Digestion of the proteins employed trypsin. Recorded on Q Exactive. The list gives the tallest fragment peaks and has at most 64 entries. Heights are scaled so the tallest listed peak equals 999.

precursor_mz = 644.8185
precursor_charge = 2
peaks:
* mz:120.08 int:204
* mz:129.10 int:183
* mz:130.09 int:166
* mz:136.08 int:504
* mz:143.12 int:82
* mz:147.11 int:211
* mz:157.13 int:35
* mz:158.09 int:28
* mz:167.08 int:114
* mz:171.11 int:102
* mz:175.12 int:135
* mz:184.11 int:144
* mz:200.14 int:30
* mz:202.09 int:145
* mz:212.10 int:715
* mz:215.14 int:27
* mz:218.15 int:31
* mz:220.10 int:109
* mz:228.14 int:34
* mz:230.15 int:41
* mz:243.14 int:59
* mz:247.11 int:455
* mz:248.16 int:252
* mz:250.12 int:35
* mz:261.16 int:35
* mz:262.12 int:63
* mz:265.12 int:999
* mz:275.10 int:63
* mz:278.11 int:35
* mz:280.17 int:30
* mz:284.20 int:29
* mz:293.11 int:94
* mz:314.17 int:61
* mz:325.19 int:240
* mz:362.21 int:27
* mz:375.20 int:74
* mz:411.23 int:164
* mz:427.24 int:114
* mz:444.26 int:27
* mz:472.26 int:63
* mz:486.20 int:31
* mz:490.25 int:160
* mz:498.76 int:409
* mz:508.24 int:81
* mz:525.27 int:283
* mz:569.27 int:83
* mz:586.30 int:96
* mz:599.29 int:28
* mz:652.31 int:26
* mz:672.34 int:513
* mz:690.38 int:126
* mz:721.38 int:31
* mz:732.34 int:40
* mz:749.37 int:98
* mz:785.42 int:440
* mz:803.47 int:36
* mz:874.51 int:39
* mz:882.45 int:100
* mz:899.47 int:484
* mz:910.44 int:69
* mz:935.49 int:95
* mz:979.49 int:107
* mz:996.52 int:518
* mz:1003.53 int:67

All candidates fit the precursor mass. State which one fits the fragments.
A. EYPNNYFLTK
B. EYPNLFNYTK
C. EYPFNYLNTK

B, peptide EYPNLFNYTK.

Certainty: 99%
Peaks accounted for: imm(F) 120.08; y1-H2O 129.10; y1-NH3 130.09; imm(Y) 136.08; y1 147.11; int. PN-CO 184.11; int. NL-CO 200.14; int. PN 212.10; int. NL 228.14; y2-H2O 230.15; y2 248.16; int. NY-CO 250.12; int. LF 261.16; int. FN 262.12; a2 265.12; b2-H2O 275.10; int. NY 278.11; b2 293.11; int. PNL 325.19; int. NLF 375.20; y3 411.23; int. PNLF 472.26; b4-H2O 486.20; y8-NH3^2+ 490.25; y8^2+ 498.76; y4-NH3 508.24; y4 525.27; int. PNLFN 586.30; b5-H2O 599.29; y5 672.34; int. PNLFNY 749.37; y6 785.42; y7-NH3 882.45; y7 899.47; y8-NH3 979.49; y8 996.52